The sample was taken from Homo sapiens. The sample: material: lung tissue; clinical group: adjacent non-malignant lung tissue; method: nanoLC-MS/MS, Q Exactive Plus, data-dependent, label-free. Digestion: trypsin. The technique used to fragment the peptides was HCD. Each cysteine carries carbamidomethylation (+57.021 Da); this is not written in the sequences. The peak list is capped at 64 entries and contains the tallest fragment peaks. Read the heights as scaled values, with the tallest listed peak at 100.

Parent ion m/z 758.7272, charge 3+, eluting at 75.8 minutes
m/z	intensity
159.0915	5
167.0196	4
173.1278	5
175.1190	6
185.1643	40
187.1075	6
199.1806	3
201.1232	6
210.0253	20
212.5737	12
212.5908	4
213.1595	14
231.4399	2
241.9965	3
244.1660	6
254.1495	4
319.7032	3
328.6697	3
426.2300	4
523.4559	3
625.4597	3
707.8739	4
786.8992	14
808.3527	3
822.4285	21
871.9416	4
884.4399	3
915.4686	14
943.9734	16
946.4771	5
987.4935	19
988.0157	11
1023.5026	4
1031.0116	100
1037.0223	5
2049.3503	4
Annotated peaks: int. IS-CO at 173.1278; y1 at 175.1190; a2 at 185.1643; int. SV at 187.1075; int. IS at 201.1232; b2 at 213.1595; b5-H2O at 426.2300; y13++ at 786.8992; y16++ at 915.4686; y17++ at 943.9734; y18++ at 987.4935; y19++ at 1031.0116
Rank 1: VISSGSVASYVTSPQGFQFRR picked at isotope +1, strong, 90%
PTMs: none; Chemical formula: C101H157N29O31; Backbone bonds with an ion: 6 of 20; Order taken from the database: V1-I2, S6-A8, S9-R20